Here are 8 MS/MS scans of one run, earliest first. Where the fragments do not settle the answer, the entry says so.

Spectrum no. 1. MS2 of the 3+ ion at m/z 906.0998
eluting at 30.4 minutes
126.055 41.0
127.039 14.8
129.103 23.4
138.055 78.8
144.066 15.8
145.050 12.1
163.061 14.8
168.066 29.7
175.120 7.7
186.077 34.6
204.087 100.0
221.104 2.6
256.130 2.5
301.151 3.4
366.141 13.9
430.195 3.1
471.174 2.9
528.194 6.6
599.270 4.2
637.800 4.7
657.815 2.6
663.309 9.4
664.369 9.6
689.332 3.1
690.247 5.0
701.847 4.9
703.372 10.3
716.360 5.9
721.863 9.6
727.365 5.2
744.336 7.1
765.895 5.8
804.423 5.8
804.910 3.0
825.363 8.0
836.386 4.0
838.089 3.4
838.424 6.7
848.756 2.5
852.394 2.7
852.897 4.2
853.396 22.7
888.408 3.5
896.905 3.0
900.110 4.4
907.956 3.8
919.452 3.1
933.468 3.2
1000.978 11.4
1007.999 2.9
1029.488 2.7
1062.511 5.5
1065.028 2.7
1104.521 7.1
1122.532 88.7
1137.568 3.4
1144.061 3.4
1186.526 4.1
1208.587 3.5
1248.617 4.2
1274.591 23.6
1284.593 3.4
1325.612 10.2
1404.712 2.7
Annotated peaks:
y1 175.120
y7 703.372
y8 804.423
y9 933.468
y10 1062.511
y12 1274.591
y12 2+ 637.800
y13 2+ 701.847
y14 2+ 765.895
y18 2+ 1000.978
y19 2+ 1065.028
y21 2+ 1144.061
y22 2+ 1208.587
y23 3+ 848.756
b2 301.151
b3 430.195
b6 716.360
b10 1186.526
b11 2+ 657.815
b12 2+ 721.863
precursor-H2O 3+ 900.110
Interpretation: (cam)-DKESAKPEEDKKPDEETPSATATR
Posterior probability: 0.30
Next best: DK(cam)ESAKPEEDKKPDEETPSATATR (0.25); D(cam)KESAKPEEDKKPDEETPSATATR (0.20)

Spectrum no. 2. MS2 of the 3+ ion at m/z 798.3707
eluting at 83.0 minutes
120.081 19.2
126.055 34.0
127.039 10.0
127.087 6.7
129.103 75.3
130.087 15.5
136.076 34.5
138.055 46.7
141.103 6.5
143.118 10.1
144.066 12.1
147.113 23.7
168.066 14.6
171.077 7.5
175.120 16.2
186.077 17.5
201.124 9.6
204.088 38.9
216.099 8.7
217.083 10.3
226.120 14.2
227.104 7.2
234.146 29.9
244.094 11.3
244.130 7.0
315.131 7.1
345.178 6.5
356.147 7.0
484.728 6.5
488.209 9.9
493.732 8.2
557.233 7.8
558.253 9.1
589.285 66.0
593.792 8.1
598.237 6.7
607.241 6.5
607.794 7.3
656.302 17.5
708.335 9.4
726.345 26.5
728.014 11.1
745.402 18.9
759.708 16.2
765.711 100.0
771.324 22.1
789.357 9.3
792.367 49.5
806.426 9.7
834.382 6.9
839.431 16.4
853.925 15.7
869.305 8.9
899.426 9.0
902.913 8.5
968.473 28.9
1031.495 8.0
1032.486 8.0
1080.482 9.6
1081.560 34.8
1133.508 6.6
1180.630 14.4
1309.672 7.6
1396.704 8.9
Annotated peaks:
y1 147.113
y2 234.146
y5 589.285
y6 726.345
y7 839.431
y8 968.473
y9 1081.560
y10 1180.630
y11 1309.672
y12 1396.704
b4 488.209
b7 869.305
b10 2+ 607.241
b14 2+ 834.382
b15 2+ 902.913
b18 2+ 1080.482
y1-H2O 129.103
y1-NH3 130.087
y3-H2O 345.178
y6-H2O 708.335
b5-H3PO4 557.233
b6-H3PO4 656.302
b7-H3PO4 771.324
b8-H3PO4 899.426
b9-H3PO4 2+ 493.732
b10-H3PO4 2+ 558.253
b10-H2O 2+ 598.237
b11-H3PO4 2+ 607.794
b15-H3PO4 2+ 853.925
b18-H3PO4 2+ 1031.495
precursor-H3PO4 3+ 765.711
precursor-H2O 3+ 792.367
internal SE 217.083
internal PE 227.104
internal DK 244.130
internal PEE 356.147
Interpretation: ERSDS(ph)VDKSEVLELHPEESK
Posterior probability: 0.90
Next best: ERS(ph)DSVDKSEVLELHPEESK (0.05)
Modified residues: phosphorylation on S5
Precursor mass error: +4.5 ppm
Order not shown by the fragments: E1-D4, S5-D7, P16-E18

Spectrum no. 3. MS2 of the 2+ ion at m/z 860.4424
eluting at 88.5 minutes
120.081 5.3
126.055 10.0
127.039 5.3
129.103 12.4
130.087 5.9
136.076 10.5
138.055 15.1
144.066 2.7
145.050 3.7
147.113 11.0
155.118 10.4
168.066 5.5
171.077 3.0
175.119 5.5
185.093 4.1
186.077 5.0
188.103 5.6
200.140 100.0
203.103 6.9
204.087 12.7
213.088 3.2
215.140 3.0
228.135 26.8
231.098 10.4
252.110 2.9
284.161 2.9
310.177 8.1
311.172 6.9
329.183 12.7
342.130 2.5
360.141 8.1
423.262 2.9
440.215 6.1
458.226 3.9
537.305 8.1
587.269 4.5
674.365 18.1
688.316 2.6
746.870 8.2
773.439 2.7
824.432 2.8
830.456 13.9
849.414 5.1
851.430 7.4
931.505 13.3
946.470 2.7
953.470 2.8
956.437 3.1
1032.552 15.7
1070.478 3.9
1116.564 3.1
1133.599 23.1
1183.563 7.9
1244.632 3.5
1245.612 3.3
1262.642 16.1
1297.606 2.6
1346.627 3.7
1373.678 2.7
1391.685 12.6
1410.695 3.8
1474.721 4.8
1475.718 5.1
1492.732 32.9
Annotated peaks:
y1 147.113
y2 310.177
y3 423.262
y4 537.305
y5 674.365
y6 773.439
y7 830.456
y8 931.505
y9 1032.552
y10 1133.599
y11 1262.642
y12 1391.685
y13 1492.732
y13 2+ 746.870
b2 228.135
b3 329.183
b4 458.226
b5 587.269
b6 688.316
b11 1183.563
b12 1297.606
b13 1410.695
y1-H2O 129.103
y1-NH3 130.087
y10-NH3 1116.564
y11-H2O 1244.632
y11-NH3 1245.612
y12-H2O 1373.678
y13-H2O 1474.721
y13-NH3 1475.718
b3-H2O 311.172
b4-H2O 440.215
a2 200.140
precursor-H2O 2+ 851.430
internal TT-H2O 185.093
internal TT 203.103
internal TE-H2O 213.088
internal IT 215.140
internal TE 231.098
internal HN 252.110
internal TEE-H2O 342.130
internal TEE 360.141
Imm-Y 136.076
Interpretation: (cam)-GITEETTTGVHNLYK
Posterior probability: 0.65
Next best: none close

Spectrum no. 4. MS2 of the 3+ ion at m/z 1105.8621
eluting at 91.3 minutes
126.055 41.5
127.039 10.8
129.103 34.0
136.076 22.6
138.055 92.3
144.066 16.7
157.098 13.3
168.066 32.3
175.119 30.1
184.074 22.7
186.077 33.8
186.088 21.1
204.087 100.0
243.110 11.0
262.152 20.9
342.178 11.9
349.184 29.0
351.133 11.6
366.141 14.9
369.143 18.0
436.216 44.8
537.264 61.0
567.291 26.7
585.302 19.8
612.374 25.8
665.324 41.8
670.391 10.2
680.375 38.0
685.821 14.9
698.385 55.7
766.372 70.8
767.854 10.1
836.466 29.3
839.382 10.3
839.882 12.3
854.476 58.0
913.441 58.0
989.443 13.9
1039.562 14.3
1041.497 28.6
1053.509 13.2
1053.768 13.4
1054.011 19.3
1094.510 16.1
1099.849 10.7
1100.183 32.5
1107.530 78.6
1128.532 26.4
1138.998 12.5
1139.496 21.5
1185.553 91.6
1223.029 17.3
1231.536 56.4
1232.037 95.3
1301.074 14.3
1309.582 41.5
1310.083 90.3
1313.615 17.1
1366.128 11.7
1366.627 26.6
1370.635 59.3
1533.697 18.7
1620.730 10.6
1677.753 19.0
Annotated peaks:
y1 175.119
y2 262.152
y3 349.184
y4 436.216
y5 537.264
y6 665.324
y7 766.372
y8 913.441
y9 1041.497
y10 1128.532
y11 1185.553
y12 1313.615
y13 1370.635
y13 2+ 685.821
y14 1533.697
y15 1620.730
y16 1677.753
y16 2+ 839.382
y22 2+ 1138.998
y24 2+ 1231.536
y26 2+ 1309.582
y27 2+ 1366.128
b2 157.098
b4 342.178
b7 585.302
b8 698.385
b10 854.476
b12 1039.562
y24-NH3 2+ 1223.029
y26-NH3 2+ 1301.074
b7-H2O 567.291
b8-H2O 680.375
b10-H2O 836.466
a2 129.103
a8 670.391
precursor-H2O 3+ 1099.849
precursor-NH3 3+ 1100.183
internal GQ 186.088
internal NQ 243.110
Imm-Y 136.076
y16 2+ iso1 839.882
y22 2+ iso1 1139.496
y24 2+ iso1 1232.037
y26 2+ iso1 1310.083
y27 2+ iso1 1366.627
Interpretation: GVGQGSVIGVGQN(deam)GQGNQGSYGQGSQFTQTSSSR
Posterior probability: 0.55
Next best: GVGQGSVIGVGQNGQGN(deam)QGSYGQGSQFTQTSSSR (0.25); GVGQGSVIGVGQNGQGNQ(deam)GSYGQGSQFTQTSSSR (0.10); GVGQGSVIGVGQNGQ(deam)GNQGSYGQGSQFTQTSSSR (0.05)
Source protein: Peptidase S1 domain-containing protein (A0A8R2AL68)
Location: 796-829

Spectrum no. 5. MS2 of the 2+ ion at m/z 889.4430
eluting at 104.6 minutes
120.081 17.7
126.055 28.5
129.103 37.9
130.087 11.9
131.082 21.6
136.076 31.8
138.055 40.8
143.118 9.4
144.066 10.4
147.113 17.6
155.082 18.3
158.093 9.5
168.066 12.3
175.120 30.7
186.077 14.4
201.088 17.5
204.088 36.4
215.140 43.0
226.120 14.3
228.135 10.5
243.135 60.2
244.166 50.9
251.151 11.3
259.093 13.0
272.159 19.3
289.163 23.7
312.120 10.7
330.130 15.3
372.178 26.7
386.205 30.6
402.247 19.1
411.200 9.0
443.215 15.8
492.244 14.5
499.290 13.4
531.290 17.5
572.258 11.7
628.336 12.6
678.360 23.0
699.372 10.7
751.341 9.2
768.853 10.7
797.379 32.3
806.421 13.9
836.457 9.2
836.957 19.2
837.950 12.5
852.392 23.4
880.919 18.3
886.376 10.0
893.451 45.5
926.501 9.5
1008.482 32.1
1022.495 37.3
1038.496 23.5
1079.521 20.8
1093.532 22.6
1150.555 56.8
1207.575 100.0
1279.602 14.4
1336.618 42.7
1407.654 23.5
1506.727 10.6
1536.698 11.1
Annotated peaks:
y1 147.113
y5 492.244
y7 751.341
y8 852.392
y10 1008.482
y11 1079.521
y12 1150.555
y13 1279.602
y15 1506.727
b2 272.159
b3 386.205
b4 499.290
b5 628.336
b6 699.372
b9 926.501
y1-H2O 129.103
y1-NH3 130.087
a1 131.082
a2 244.166
internal AGV 228.135
Interpretation: (cam)-TLNLEAAGVTC(cam)VSNSGK
Posterior probability: 0.65
Next best: none close

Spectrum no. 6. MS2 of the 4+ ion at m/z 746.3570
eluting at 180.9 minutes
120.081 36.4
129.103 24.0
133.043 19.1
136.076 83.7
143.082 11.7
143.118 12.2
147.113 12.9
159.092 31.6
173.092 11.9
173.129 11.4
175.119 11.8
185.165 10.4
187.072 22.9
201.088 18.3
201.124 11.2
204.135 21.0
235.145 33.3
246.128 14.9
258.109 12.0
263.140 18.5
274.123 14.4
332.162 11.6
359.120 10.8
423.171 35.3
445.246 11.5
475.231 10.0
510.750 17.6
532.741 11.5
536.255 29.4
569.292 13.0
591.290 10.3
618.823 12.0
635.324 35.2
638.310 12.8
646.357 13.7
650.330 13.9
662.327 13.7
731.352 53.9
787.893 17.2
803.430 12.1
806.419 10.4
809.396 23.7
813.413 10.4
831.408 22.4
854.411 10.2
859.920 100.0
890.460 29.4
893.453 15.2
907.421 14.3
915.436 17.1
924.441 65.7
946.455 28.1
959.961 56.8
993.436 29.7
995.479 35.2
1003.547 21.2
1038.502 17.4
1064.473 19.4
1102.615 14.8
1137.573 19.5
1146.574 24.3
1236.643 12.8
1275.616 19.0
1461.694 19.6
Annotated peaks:
y1 147.113
y4 591.290
y5 662.327
y6 809.396
y7 946.455
y9 1146.574
y10 1275.616
y10 2+ 638.310
y11 1461.694
y11 2+ 731.352
y12 2+ 787.893
y13 2+ 831.408
y14 2+ 859.920
y15 2+ 924.441
y16 2+ 959.961
y17 2+ 995.479
y24 3+ 907.421
b2 263.140
b3 423.171
b4 536.255
b5 635.324
b9 993.436
b10 1064.473
y1-H2O 129.103
y15-H2O 2+ 915.436
a2 235.145
internal AA 143.082
internal EA-CO 173.092
internal SI-CO 173.129
internal GE 187.072
internal EA 201.088
internal SI 201.124
internal C(cam)L-CO 246.128
internal GEA 258.109
internal C(cam)L 274.123
internal GDGE 359.120
Imm-F 120.081
Imm-C(cam) 133.043
Imm-Y 136.076
Imm-W 159.092
Interpretation: VYC(cam)LVGDGEAAEGSIWESLHFASH(cam)YK
Posterior probability: 0.70
Next best: none close

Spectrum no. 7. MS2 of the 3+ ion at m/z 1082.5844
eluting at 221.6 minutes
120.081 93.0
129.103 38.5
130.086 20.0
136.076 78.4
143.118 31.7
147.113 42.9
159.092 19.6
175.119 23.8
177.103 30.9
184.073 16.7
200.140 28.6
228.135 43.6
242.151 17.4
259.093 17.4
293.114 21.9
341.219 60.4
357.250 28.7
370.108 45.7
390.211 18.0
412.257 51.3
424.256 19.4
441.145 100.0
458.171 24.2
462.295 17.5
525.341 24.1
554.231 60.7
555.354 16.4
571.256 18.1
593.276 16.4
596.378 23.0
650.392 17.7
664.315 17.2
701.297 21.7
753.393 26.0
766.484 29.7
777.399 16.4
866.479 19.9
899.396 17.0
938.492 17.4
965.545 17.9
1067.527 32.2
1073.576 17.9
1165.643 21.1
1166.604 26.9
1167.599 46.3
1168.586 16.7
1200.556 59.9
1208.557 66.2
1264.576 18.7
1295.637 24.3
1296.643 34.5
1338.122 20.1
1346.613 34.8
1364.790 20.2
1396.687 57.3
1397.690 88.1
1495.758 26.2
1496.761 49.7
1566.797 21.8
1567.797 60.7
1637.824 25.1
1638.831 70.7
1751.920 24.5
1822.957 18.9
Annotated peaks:
y1 147.113
y3 357.250
y12 1364.790
b2 242.151
b5 555.354
b13 1496.761
y1-H2O 129.103
y1-NH3 130.086
y17-H2O 2+ 866.479
y21-NH3 2+ 1073.576
b4-H2O 424.256
a1 143.118
Imm-F 120.081
Imm-Y 136.076
Interpretation: (cam)-IATVLFYMSDVAQGGATVFTELGLSLFPIK
Posterior probability: 0.25
Next best: LNLEQLNEAAAEQVRGHLRAAVDNVVAGMR via the M+1 peak (0.20)

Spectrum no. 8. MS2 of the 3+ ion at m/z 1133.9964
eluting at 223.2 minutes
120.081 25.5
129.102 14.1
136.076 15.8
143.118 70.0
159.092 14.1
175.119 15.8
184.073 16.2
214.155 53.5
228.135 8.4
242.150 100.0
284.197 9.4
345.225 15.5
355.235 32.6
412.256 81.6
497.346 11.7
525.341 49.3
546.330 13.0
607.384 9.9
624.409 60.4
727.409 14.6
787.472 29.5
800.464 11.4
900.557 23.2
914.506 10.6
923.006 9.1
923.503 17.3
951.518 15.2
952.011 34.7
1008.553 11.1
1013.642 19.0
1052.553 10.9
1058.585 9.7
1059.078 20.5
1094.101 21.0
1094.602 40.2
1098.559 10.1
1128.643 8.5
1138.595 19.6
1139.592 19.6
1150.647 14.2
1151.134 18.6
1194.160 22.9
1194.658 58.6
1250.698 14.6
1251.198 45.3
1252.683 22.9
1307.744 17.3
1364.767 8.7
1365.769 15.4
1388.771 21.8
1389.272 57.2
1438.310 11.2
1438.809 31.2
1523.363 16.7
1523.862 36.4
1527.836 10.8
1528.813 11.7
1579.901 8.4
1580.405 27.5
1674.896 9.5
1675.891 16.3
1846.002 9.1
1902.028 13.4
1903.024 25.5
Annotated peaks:
y1 175.119
y3 345.225
y9 914.506
y11 1138.595
y13 1364.767
y14 1527.836
y15 1674.896
y17 2+ 923.006
y18 1902.028
y18 2+ 951.518
y20 2+ 1058.585
y21 2+ 1094.101
y22 2+ 1150.647
y23 2+ 1194.160
y24 2+ 1250.698
y26 2+ 1388.771
y27 2+ 1438.310
y29 2+ 1523.363
y30 2+ 1579.901
b2 242.150
b3 355.235
b4 412.256
b5 525.341
b6 624.409
b7 787.472
b8 900.557
b9 1013.642
a1 143.118
a2 214.155
a5 497.346
internal LGG 228.135
internal IGL 284.197
Imm-F 120.081
Imm-Y 136.076
y17 2+ iso1 923.503
y20 2+ iso1 1059.078
y21 2+ iso1 1094.602
y11 iso1 1139.592
y23 2+ iso1 1194.658
y26 2+ iso1 1389.272
y27 2+ iso1 1438.809
y29 2+ iso1 1523.862
y30 2+ iso1 1580.405
y15 iso1 1675.891
y18 iso1 1903.024
Interpretation: (cam)-IAIGLVYLISIATLGGLFYIISHDVGIANGIR
Posterior probability: 0.75
Next best: none close

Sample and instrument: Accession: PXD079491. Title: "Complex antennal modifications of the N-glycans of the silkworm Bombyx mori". Organism: Bombyx mori. Sample conditions: extract: HILIC glycopeptide enrichment, trypsin in-solution digest. The digesting enzyme was trypsin. Measured on Q Exactive HF (HCD).